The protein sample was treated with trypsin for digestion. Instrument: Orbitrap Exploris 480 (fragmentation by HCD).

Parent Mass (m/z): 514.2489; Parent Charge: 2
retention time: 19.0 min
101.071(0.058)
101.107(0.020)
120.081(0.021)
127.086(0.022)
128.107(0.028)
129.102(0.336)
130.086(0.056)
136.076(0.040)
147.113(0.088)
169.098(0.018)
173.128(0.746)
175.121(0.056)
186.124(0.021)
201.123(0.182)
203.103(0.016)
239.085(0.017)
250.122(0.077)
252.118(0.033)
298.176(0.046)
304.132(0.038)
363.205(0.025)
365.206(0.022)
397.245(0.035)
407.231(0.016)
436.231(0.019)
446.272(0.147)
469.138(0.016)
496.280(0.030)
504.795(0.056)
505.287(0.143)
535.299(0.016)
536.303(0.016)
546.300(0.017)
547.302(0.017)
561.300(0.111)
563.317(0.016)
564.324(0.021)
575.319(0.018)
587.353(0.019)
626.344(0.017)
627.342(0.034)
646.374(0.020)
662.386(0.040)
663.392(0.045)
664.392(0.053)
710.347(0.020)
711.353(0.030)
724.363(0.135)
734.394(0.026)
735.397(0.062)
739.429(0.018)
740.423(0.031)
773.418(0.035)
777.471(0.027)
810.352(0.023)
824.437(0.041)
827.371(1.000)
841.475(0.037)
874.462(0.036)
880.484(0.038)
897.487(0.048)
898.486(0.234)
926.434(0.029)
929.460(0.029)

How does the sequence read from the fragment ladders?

From precursor m/z 514.2489 and charge 2+, the neutral mass comes to 1026.483 Da.

With water plus a proton (19.018) as the starting point, the y ladder from the C-terminus reads:
y1 175.121: +156.103 = R
y? 446.272: +271.151 = an unread stretch
y? 561.300: +115.028 = D
y? 724.363: +163.063 = Y
y? 827.371: +103.008 = C
y? 926.434: +99.063 = V
From: last y ion; to: whole peptide (MH+); difference: 101.06 = T

Beginning at a proton (1.007), read the b ions from the N-terminus:
b2 201.123: +200.116 = a gap consistent with L/I + S, or T + V
b3 304.132: +103.009 = C

From these steps alone: TVCYD{271.151}R.

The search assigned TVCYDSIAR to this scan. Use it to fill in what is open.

The gap of 271.151 is SIA, calculated 271.153.
Its calculated mass is 1026.480 Da, and the precursor gives 1026.483.

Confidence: 99%
Interpreted peaks: 136.076 -> immonium Y, 173.128 -> a2+, 175.121 -> y1+, 201.123 -> b2+, 304.132 -> b3+, 446.272 -> y4+, 469.138 -> int CYDS, 561.300 -> y5+, 724.363 -> y6+, 810.352 -> y7-NH3+, 827.371 -> y7+, 926.434 -> y8+